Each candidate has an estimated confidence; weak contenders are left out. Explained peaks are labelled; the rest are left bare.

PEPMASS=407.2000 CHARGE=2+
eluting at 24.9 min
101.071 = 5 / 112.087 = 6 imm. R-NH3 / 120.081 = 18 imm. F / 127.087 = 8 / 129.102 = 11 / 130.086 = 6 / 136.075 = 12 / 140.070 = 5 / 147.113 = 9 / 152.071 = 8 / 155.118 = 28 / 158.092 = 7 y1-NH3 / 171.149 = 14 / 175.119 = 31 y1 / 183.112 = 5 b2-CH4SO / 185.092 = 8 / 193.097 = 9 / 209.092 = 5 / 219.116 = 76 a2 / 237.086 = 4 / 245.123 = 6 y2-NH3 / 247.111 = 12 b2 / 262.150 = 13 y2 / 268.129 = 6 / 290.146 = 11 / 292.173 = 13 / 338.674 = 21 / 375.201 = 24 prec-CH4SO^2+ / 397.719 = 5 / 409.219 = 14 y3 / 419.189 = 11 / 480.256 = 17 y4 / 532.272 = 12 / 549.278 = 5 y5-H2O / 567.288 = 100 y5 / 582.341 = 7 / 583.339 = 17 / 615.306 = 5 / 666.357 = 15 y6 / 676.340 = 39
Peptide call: M(+15.99)VSAFSR - confident, 99%
Mods: oxidation on M1; Elemental formula: C34H56N10O11S; Precursor error: +0.5 ppm; Intensity explained: 55%; Backbone bonds with an ion: 6 of 6; From protein: Peptidase M1 leukotriene A4 hydrolase/aminopeptidase C-terminal domain-containing protein (AXG93_3102s1340, A0A176W8A8); Protein positions: 988-994; Species: Marchantia polymorpha; Observed mass: 812.385 Da; Residues the ladder does not order: none

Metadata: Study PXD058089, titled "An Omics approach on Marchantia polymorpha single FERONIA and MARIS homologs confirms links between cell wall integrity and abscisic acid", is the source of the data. The sample analysed here came from Marchantia polymorpha. Sample conditions: run type: fraction series; material: thallus with rhizoids; pooled conditions: Tak-1, Tak-2, Mpfer-1, Mpmri-1; extract: strong cation exchange fractionation; fraction: SCX fraction 7. Peptides were produced with trypsin as the protease. Run on Q Exactive Plus, fragmented with HCD.